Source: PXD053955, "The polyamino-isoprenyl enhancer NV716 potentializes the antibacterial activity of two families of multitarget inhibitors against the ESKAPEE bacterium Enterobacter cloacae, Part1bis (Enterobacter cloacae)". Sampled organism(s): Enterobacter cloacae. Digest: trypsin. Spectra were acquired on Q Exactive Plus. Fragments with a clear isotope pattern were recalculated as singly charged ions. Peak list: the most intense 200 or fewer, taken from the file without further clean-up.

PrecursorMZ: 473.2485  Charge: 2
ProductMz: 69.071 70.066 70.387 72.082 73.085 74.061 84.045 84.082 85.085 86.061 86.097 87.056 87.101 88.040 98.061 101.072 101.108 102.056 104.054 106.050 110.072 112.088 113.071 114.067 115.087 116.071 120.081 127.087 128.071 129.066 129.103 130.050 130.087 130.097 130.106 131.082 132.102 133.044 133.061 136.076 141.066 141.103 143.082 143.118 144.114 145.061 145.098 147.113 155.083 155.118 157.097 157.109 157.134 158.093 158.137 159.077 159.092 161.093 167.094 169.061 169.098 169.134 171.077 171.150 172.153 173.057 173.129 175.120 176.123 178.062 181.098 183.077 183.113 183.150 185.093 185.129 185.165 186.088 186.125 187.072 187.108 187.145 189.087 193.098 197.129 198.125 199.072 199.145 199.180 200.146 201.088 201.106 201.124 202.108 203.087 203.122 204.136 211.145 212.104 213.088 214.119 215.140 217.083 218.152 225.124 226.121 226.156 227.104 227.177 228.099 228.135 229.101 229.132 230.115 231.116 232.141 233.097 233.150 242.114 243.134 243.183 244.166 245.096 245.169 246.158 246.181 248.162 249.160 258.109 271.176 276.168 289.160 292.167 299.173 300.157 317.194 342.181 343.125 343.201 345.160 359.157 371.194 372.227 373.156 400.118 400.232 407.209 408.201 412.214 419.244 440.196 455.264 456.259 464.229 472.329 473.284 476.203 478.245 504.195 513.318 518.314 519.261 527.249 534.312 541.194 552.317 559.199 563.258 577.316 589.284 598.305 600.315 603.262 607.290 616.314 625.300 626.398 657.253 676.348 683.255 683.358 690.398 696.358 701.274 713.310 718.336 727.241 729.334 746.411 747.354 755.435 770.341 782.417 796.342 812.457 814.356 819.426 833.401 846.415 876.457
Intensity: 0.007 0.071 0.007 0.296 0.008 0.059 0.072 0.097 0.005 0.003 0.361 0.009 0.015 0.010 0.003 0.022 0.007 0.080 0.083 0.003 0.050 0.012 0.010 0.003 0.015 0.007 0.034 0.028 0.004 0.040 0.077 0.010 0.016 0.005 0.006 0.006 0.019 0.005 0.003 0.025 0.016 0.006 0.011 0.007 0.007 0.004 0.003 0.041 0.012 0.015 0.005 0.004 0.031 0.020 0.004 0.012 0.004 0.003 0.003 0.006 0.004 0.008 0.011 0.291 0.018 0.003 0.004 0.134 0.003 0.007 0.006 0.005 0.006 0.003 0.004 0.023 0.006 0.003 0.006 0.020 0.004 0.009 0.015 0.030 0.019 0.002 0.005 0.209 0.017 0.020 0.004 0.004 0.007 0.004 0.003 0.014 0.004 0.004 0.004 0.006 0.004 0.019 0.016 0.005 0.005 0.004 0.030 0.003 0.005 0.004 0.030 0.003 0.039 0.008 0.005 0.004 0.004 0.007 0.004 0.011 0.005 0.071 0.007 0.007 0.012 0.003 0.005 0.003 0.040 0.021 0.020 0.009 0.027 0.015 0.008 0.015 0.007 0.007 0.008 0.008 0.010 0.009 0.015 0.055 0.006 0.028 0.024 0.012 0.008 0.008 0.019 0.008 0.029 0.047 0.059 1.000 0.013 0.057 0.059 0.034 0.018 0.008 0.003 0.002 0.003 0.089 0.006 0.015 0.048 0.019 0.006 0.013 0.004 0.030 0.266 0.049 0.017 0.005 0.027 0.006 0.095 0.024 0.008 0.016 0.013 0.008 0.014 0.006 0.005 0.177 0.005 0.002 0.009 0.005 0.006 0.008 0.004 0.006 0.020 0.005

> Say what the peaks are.
70.066 is immonium P, 72.082 is immonium V, 73.085 is immonium V isotope, 84.082 is immonium K-NH3, 85.085 is immonium K-NH3 isotope, 101.108 is immonium K, 104.054 is immonium M, 129.103 is y1-H2O, 130.087 is y1-NH3, 147.113 is y1, 171.150 is a2, 172.153 is a2 isotope, 199.145 is b2, 200.146 is b2 isotope, 226.121 is int(GAP), 226.156 is y2-H2O, 244.166 is y2, 245.169 is y2 isotope, 372.227 is y4, 373.156 is int(PM(ox)GA), 455.264 is y5-CH4SO, 519.261 is y5, 552.317 is y6-CH4SO, 616.314 is y6, 683.358 is y7-CH4SO, 747.354 is y7, 782.417 is y8-CH4SO, 846.415 is y8

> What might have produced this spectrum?
VVMPM(ox)GAPK - 0.99